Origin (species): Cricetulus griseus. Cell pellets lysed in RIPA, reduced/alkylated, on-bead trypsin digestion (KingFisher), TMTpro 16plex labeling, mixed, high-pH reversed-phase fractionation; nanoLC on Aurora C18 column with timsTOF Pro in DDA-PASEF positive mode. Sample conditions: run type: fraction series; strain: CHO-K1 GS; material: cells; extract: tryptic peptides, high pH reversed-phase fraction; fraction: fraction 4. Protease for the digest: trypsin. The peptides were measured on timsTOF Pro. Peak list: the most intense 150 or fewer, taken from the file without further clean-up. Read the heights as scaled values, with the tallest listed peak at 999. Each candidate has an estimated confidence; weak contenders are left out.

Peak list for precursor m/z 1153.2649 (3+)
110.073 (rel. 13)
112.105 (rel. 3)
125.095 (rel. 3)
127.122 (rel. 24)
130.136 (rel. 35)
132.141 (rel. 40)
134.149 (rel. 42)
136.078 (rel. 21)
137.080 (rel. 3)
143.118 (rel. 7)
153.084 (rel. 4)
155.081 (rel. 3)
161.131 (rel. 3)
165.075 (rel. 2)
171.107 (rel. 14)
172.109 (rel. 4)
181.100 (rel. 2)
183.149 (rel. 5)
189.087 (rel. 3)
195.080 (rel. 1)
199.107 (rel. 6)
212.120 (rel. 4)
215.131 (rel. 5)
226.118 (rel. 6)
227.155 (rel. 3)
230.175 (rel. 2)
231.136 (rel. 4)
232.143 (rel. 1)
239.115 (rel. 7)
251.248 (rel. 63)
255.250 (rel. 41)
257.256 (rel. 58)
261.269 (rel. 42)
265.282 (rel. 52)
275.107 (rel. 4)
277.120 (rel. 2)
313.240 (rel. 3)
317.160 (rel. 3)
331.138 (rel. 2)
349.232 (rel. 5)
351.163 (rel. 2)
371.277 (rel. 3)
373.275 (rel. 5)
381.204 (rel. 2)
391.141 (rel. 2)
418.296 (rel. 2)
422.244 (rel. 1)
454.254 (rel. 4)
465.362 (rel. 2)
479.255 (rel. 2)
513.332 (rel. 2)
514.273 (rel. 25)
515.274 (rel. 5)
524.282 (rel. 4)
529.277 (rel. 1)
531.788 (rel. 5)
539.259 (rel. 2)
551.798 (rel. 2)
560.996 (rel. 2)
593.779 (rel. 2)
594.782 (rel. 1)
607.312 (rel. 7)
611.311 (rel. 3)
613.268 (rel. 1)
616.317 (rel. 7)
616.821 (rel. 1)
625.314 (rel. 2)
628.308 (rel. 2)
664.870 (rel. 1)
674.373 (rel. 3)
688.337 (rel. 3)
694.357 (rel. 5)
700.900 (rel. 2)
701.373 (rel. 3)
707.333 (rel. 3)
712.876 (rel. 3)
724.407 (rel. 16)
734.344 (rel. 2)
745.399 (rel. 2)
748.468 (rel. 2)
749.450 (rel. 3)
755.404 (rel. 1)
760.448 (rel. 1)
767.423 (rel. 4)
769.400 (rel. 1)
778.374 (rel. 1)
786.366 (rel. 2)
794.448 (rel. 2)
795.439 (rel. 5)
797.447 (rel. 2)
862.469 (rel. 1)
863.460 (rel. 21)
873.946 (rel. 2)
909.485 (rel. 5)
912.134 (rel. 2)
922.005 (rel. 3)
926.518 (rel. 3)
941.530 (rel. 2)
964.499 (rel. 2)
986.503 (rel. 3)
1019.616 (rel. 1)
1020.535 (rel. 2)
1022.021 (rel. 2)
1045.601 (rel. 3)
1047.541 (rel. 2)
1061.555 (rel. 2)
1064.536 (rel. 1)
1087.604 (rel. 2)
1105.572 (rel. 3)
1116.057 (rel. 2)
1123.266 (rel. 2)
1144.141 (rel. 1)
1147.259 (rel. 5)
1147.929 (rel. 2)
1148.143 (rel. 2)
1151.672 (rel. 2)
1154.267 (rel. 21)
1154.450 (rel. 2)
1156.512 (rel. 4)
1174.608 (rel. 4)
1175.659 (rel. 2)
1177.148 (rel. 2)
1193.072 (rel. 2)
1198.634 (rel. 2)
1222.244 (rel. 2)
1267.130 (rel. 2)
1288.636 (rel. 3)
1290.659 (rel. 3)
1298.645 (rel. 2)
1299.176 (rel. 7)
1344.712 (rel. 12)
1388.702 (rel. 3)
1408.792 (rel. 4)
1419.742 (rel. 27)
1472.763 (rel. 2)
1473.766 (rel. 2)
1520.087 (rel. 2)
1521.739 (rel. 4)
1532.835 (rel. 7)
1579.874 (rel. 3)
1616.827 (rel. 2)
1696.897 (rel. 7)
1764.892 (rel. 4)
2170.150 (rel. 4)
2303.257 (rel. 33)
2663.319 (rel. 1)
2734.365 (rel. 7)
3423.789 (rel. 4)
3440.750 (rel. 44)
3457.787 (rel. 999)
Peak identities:
y2 +GR	232.143
y5 +PQG	514.273
y7 +PI	724.407
y8 +A	795.439
y9 +N	909.485
y11 +QH	1174.608
y12 +N	1288.636
y13²⁺ +V	694.357
b1 +[+304.2071]-I	418.296
b5	863.460
b7 +PT	1061.555
b11	1419.742
b12 +I	1532.835
b17	2170.150
b21	2663.319
b22 +A	2734.365
b24²⁺ +PI	1472.763
b10-H2O	1344.712
precursor-H2O³⁺	1147.259
precursor	3457.787
H immonium	110.073
Y immonium	136.078
tag reporter	127.122
tag reporter	130.136
tag reporter	132.141
tag reporter	134.149
Y immonium+i	137.080
y5+i	515.274
Candidate sequences:
* [+304.2071]-IC[+57.0215]GLDPTSTLGIYFEVVNQHNAPIPQGGR, 60%